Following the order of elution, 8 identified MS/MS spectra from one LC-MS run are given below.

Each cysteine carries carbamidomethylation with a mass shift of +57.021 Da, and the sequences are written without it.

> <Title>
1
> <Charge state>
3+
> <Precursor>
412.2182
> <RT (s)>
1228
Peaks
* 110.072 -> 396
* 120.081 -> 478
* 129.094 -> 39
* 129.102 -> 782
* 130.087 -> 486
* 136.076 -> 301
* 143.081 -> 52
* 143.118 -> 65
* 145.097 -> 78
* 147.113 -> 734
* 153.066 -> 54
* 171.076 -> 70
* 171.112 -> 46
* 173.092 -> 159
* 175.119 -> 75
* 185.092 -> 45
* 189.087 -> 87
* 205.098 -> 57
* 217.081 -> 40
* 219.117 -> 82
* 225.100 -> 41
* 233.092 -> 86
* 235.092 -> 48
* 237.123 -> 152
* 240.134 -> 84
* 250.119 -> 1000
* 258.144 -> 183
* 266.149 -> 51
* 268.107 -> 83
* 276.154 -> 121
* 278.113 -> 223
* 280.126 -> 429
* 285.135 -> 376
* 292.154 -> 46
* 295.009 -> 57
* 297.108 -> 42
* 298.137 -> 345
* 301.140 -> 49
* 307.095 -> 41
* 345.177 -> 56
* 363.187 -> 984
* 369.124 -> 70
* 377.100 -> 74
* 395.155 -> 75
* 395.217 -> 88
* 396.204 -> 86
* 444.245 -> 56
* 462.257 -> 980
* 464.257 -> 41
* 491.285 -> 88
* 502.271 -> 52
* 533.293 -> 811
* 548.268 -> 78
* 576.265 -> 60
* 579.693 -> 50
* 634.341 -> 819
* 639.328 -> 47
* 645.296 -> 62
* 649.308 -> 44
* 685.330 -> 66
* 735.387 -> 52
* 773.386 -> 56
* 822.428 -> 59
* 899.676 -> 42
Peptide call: KFHSTTAVSEK [high]
Error: -2.1 ppm
Share of listed intensity explained: 65%
Backbone bonds with an ion: 8 of 10
Peak labels: 363.19 = y3; 462.26 = y4; 634.34 = y6; 533.29 = y5; 129.10 = y1-H2O; 147.11 = y1; 130.09 = y1-NH3; 120.08 = imm F; 110.07 = imm H; 285.14 = internal FH; 258.14 = y2-H2O; 173.09 = y3-H2O(2+); 276.15 = y2; 395.22 = b3-H2O; 189.09 = internal ST; 396.20 = b3-NH3; 171.08 = internal ST-H2O; 685.33 = b6-NH3; 143.12 = internal AV-CO; 822.43 = y8; 444.25 = y4-H2O; 345.18 = y3-H2O; 735.39 = y7; 171.11 = internal AV; 292.15 = b5-H2O(2+); 225.10 = internal HS; 217.08 = internal SE

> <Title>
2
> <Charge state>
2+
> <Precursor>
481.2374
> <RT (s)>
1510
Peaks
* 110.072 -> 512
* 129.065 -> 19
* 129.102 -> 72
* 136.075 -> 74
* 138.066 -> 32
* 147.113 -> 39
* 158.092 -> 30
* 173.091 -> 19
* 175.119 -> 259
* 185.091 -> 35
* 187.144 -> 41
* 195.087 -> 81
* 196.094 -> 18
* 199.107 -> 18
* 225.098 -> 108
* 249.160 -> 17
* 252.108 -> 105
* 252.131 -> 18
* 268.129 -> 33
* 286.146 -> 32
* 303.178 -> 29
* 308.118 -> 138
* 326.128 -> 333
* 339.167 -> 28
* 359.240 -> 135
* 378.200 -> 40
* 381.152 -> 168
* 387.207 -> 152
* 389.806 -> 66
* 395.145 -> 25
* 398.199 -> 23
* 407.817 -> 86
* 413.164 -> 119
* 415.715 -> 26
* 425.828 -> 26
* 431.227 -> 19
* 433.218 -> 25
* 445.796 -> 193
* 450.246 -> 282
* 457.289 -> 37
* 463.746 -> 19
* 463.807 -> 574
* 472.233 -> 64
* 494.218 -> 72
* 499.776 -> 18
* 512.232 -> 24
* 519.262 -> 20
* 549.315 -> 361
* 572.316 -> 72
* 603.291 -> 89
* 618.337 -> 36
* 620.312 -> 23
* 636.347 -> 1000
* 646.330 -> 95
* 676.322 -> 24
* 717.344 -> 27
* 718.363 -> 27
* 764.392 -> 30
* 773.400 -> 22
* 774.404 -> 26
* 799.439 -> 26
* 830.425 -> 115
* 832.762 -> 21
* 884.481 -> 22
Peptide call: MGHSVFQR [high]
Error: +0.3 ppm
Share of listed intensity explained: 61%
Backbone bonds with an ion: 7 of 7
Peak labels: 636.35 = y5; 110.07 = imm H; 549.32 = y4; 326.13 = b3; 450.25 = y3; 175.12 = y1; 387.21 = y6(2+); 308.12 = b3-H2O; 413.16 = b4; 830.43 = y7; 225.10 = internal HS; 195.09 = internal GH; 494.22 = b5-H2O; 472.23 = precursor-H2O(2+); 378.20 = y6-H2O(2+); 618.34 = y5-H2O; 158.09 = y1-NH3; 303.18 = y2; 415.72 = y7(2+); 395.15 = b4-H2O; 433.22 = y3-NH3; 512.23 = b5; 773.40 = y6

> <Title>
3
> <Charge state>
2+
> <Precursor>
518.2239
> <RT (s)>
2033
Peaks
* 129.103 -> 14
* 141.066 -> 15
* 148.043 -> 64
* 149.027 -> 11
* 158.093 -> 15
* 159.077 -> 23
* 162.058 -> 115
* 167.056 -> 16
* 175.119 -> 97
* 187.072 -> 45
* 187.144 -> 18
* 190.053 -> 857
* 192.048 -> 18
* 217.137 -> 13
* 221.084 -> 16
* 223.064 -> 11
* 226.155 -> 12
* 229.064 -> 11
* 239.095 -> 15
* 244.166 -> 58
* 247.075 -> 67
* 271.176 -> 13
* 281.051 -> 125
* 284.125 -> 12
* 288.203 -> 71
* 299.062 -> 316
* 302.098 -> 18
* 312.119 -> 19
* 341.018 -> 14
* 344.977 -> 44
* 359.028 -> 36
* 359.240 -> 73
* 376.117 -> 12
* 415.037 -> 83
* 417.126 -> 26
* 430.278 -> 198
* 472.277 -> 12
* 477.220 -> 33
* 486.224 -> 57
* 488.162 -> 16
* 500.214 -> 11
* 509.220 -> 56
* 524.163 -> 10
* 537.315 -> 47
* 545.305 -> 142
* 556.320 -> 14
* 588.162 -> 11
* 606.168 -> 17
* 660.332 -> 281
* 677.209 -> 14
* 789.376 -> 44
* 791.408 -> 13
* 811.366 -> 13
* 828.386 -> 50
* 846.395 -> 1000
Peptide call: (+42.01)-M(+15.99)GEDDAALR [high]
Error: -0.6 ppm
Share of listed intensity explained: 76%
Backbone bonds with an ion: 8 of 8
Peak labels: 846.40 = y8; 190.05 = b1; 660.33 = y6; 430.28 = y4; 545.31 = y5; 162.06 = a1; 175.12 = y1; 359.24 = y3; 288.20 = y2; 247.08 = b2; 486.22 = precursor-CH4SO(2+); 509.22 = precursor-H2O(2+); 828.39 = y8-H2O; 187.07 = internal GE; 789.38 = y7; 417.13 = internal GEDD; 159.08 = internal GE-CO; 312.12 = b3-CH4SO; 302.10 = internal GED; 606.17 = b5; 158.09 = y1-NH3; 677.21 = b6; 271.18 = y2-NH3; 376.12 = b3; 588.16 = b5-H2O; 229.06 = b2-H2O

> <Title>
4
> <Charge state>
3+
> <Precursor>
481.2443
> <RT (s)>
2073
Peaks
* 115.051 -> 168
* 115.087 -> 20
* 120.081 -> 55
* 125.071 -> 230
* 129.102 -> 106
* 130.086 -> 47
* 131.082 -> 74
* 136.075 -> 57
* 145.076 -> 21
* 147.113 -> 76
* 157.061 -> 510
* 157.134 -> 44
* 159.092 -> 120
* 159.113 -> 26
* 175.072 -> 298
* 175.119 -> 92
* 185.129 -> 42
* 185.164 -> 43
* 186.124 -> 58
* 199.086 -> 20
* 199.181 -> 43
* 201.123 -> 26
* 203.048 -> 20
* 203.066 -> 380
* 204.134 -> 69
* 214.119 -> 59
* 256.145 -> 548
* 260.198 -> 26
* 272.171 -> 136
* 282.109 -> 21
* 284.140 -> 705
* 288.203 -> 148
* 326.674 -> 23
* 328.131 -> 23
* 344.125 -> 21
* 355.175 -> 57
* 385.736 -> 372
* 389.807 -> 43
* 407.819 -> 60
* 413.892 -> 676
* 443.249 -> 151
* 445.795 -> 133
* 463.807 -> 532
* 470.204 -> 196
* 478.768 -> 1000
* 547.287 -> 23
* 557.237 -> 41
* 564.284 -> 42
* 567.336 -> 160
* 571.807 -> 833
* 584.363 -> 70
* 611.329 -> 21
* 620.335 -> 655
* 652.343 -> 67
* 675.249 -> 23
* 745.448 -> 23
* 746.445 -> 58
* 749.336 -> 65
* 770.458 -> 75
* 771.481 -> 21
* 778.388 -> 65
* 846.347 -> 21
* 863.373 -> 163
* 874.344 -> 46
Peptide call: SDPWADSVGVRPR [high]
Error: +0.1 ppm
Share of listed intensity explained: 66%
Backbone bonds with an ion: 8 of 12
Peak labels: 478.77 = y9(2+); 571.81 = y10(2+); 284.14 = internal PW; 413.89 = y11(3+); 620.34 = y11(2+); 256.15 = internal PW-CO; 203.07 = b2; 385.74 = y7(2+); 175.07 = a2; 470.20 = internal DPWA; 567.34 = y5-NH3; 443.25 = y8(2+); 272.17 = y2; 159.09 = imm W; 175.12 = y1; 770.46 = y7; 584.36 = y5; 355.18 = internal PWA; 557.24 = b5; 611.33 = y11-H2O(2+); 282.11 = b3-H2O

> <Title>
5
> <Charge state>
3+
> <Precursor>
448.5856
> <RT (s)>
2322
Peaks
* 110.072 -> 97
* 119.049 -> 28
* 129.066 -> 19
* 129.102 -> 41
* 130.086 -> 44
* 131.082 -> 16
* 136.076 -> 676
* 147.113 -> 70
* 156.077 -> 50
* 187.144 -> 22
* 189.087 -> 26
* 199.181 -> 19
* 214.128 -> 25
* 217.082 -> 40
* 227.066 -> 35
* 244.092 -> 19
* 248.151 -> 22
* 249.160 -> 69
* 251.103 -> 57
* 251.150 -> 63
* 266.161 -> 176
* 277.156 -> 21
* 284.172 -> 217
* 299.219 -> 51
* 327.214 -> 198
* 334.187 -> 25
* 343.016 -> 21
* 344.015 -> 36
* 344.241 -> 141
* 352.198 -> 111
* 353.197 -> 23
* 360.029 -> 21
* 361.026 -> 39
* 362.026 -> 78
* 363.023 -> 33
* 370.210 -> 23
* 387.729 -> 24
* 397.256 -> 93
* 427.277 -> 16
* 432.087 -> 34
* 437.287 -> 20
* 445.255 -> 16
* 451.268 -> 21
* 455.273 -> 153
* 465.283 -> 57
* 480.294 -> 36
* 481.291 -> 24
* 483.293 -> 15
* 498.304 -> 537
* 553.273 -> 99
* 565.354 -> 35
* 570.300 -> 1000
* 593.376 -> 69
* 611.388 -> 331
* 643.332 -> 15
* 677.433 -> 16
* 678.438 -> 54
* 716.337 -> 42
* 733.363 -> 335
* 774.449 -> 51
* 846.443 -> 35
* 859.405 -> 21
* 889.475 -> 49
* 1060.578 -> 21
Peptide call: RGLQDYLTIHK [high]
Error: -0.6 ppm
Share of listed intensity explained: 83%
Backbone bonds with an ion: 9 of 10
Peak labels: 570.30 = b5; 136.08 = imm Y; 498.30 = y4; 733.36 = b6; 611.39 = y5; 284.17 = y2; 327.21 = b3; 266.16 = y2-H2O; 455.27 = b4; 352.20 = internal TIH; 553.27 = b5-NH3; 110.07 = imm H; 397.26 = y3; 147.11 = y1; 593.38 = y5-H2O; 249.16 = internal YL-CO; 251.15 = internal IH; 465.28 = internal LTIH; 299.22 = a3; 774.45 = y6; 889.48 = y7; 130.09 = y1-NH3; 716.34 = b6-NH3; 129.10 = y1-H2O; 480.29 = y4-H2O; 846.44 = b7; 334.19 = internal TIH-H2O; 214.13 = b2; 387.73 = y6(2+); 277.16 = internal YL; 1060.58 = b9; 244.09 = internal QD; 427.28 = a4

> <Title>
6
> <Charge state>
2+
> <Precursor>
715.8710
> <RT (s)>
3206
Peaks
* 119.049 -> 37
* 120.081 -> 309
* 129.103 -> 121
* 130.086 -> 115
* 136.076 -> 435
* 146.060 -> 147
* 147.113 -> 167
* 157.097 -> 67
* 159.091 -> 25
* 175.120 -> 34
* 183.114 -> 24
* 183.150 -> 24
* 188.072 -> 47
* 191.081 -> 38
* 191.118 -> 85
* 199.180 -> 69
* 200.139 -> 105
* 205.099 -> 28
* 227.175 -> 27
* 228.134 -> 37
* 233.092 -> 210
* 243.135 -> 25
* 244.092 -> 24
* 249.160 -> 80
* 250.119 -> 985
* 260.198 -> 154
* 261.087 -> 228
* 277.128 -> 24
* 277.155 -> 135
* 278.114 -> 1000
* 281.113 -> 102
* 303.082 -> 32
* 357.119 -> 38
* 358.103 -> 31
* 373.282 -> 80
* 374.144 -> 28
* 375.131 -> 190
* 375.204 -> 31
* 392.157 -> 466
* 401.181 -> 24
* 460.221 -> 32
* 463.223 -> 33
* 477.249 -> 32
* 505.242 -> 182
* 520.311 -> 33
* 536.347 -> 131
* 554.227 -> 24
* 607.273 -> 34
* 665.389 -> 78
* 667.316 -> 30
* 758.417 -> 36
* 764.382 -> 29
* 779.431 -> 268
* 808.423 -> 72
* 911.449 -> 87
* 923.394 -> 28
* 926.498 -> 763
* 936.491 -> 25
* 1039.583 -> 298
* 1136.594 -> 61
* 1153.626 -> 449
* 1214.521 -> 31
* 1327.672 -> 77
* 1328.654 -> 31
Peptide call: NYNIFNEYILK [high]
Error: +2.3 ppm
Share of listed intensity explained: 81%
Backbone bonds with an ion: 9 of 10
Peak labels: 278.11 = b2; 250.12 = a2; 926.50 = y7; 392.16 = b3; 1153.63 = y9; 136.08 = imm Y; 120.08 = imm F; 1039.58 = y8; 779.43 = y6; 261.09 = b2-NH3; 375.13 = b3-NH3; 505.24 = b4; 147.11 = y1; 260.20 = y2; 277.16 = internal YI; 536.35 = y4; 129.10 = y1-H2O; 130.09 = y1-NH3; 200.14 = internal NI-CO; 373.28 = y3; 249.16 = internal YI-CO; 665.39 = y5; 199.18 = internal IL-CO; 1136.59 = y9-NH3; 228.13 = internal NI; 477.25 = a4; 375.20 = internal NIF; 374.14 = b3-H2O; 227.18 = internal IL; 244.09 = internal NE; 554.23 = internal FNEY

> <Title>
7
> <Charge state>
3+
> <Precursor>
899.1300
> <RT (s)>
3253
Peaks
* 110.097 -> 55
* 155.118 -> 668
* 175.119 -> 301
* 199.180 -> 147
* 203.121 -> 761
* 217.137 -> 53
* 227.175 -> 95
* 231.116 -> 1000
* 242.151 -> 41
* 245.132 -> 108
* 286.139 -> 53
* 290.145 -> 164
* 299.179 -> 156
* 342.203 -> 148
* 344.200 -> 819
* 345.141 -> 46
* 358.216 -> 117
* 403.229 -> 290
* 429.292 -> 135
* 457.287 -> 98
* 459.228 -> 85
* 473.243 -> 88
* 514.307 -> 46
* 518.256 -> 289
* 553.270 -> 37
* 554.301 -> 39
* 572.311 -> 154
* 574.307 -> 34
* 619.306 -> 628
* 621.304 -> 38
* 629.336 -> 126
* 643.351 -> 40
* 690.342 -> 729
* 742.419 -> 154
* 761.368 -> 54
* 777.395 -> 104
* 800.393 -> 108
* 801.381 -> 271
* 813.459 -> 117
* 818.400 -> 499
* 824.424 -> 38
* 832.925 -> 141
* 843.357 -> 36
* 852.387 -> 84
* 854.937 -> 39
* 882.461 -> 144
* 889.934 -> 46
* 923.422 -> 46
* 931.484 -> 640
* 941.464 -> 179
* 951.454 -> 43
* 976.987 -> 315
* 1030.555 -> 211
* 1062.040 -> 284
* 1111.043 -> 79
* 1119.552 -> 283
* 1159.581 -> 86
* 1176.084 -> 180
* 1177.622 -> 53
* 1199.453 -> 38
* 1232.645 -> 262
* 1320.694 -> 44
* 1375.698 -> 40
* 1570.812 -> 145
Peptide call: VMLLDGLASSHPVSQEVLQATDIDR with an M+1 precursor [fairly high]
Share of listed intensity explained: 86%
Backbone bonds with an ion: 19 of 24
Peak labels: 231.12 = b2; 344.20 = b3; 203.12 = a2; 690.34 = y6; 931.48 = y8; 619.31 = y5; 818.40 = y7; 976.99 = y18(2+); 175.12 = y1; 403.23 = y3; 518.26 = y4; 1062.04 = y20(2+); 1119.55 = y21(2+); 801.38 = y7-NH3; 1232.65 = y23(2+); 1030.56 = y9; 1176.08 = y22(2+); 941.46 = y17(2+); 290.15 = y2; 572.31 = b5; 742.42 = b7; 342.20 = internal LLD; 199.18 = internal LL-CO; 1570.81 = y14; 882.46 = b17(2+); 832.93 = b16(2+); 429.29 = a4; 629.34 = b6; 813.46 = b8; 358.22 = internal MLL; 800.39 = y7-H2O; 245.13 = internal ML; 777.40 = y14-NH3(2+); 457.29 = b4; 227.18 = internal LL; 473.24 = internal MLLD; 1159.58 = y10; 1111.04 = y21-NH3(2+); 217.14 = internal ML-CO; 286.14 = internal LDG; 345.14 = internal SQE; 1320.69 = b13; 242.15 = internal LQ; 554.30 = b5-H2O

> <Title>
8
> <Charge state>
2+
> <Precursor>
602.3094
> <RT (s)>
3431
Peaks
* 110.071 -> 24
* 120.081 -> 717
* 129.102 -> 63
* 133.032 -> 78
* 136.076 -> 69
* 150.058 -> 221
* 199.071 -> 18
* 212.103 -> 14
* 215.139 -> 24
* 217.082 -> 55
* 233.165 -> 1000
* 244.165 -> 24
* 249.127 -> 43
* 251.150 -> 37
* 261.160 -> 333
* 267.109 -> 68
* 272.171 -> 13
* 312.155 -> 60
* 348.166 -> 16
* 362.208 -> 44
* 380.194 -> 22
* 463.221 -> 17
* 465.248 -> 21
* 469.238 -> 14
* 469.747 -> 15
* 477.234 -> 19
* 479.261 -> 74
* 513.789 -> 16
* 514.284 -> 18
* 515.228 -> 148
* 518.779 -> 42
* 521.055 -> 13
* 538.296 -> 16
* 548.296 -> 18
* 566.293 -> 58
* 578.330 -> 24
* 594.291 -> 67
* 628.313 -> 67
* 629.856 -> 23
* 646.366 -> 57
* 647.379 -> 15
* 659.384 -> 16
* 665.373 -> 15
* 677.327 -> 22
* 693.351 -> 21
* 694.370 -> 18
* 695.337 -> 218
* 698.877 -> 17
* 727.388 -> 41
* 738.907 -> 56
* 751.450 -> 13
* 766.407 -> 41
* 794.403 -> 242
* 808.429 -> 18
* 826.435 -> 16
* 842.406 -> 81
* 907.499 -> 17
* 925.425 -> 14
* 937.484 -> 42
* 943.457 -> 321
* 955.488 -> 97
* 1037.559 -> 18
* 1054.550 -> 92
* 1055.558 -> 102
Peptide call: FLTDVLHEVM [high]
Error: +3.1 ppm
Share of listed intensity explained: 73%
Backbone bonds with an ion: 7 of 9
Peak labels: 233.17 = a2; 120.08 = imm F; 261.16 = b2; 943.46 = y8; 150.06 = y1; 515.23 = y4; 1055.56 = b9 M+1; 955.49 = b8; 1054.55 = b9; 842.41 = y7; 479.26 = internal VLHE; 267.11 = internal HE; 628.31 = y5; 217.08 = internal TD; 362.21 = b3; 249.13 = y2; 937.48 = b8-H2O; 518.78 = b9-H2O(2+); 727.39 = y6; 251.15 = internal LH; 110.07 = imm H; 215.14 = internal LT; 380.19 = internal LHE; 465.25 = internal DVLH; 477.23 = b4; 199.07 = internal TD-H2O; 808.43 = b7-H2O; 463.22 = y8-H2O(2+); 469.24 = b8-H2O(2+)

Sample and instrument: Taxonomy: Homo sapiens. Fragmentation method: HCD.